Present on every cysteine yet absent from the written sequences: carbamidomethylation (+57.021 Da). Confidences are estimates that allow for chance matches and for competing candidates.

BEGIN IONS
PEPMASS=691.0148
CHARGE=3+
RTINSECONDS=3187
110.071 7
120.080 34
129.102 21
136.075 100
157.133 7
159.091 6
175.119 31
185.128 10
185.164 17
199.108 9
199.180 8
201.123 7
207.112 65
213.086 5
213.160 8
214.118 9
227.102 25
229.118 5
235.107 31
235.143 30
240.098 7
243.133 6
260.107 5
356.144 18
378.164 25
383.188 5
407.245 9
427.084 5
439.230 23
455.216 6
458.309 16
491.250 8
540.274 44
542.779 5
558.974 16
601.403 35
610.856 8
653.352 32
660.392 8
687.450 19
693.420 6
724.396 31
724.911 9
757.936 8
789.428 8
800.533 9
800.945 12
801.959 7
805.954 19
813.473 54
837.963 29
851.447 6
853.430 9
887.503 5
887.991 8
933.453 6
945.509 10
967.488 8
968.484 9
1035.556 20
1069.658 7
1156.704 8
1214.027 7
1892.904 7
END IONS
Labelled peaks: 175.119 = y1 | 439.230 = y3 | 540.274 = y4 | 653.352 = y5 | 724.396 = y6 | 853.430 = y7 | 967.488 = y8 | 378.164 = b3 | 491.250 = b4 | 235.143 = a2 | 136.075 = Imm-Y | 968.484 = y8 13C
Top hit: YVDLIEEQLNEALTTYR isolated at M+1
Reliability: fairly confident
Elemental formula: C92H144N22O32; Monoisotopic mass: 2069.0317 Da; Observed mass: 2070.023 Da (M+1 peak)

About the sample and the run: The material is from Homo sapiens. The protease used was trypsin. Fragmentation = HCD.